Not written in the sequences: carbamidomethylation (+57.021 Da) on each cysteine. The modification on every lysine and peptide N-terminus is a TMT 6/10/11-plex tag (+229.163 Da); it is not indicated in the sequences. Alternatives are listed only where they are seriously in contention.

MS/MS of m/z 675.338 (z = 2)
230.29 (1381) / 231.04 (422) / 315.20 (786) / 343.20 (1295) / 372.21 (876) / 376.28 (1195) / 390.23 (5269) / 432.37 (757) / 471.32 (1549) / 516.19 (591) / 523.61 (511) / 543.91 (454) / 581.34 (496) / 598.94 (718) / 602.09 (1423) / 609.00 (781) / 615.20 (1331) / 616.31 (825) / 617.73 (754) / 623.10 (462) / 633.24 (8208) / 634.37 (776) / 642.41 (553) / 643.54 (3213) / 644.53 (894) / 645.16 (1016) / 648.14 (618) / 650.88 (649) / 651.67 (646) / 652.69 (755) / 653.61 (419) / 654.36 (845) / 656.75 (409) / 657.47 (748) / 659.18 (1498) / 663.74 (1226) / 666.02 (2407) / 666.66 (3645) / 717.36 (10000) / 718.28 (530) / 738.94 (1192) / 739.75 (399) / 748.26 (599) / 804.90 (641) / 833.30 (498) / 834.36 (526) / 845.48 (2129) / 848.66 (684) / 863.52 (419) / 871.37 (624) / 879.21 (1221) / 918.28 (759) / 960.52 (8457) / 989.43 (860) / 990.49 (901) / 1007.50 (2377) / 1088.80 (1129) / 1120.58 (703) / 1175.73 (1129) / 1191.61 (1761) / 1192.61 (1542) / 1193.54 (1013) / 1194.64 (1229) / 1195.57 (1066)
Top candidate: LQMDQDQSR
Certainty: 99%
Could also be: none in contention
Calculated monoisotopic mass: 1348.6608 Da
Matched intensity: 56%
Bonds covered: 7 of 8
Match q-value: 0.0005
Measured neutral mass: 1348.661 Da
Peaks accounted for:
b4 717.36
b6 960.52
y5 633.24
y3 390.23
precursor-H2O²⁺ 666.66
y8 1007.50
b5 845.48
b2 471.32
y5-H2O 615.20
b1 343.20
y7 879.21
b8 1175.73
y8-NH3 990.49
y3-H2O 372.21
y8-H2O 989.43
a1 315.20
y5 13C 634.37
y6 748.26
b4 13C 718.28

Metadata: Taxon: Paratrimastix pyriformis. Experimental condition: material: cells; tmt channels: differential centrifugation subcellular fractions (LOPIT). The protein sample was treated with trypsin for digestion. Data were collected with CID fragmentation on Orbitrap Fusion. Fragment tolerance: 0.5 m/z.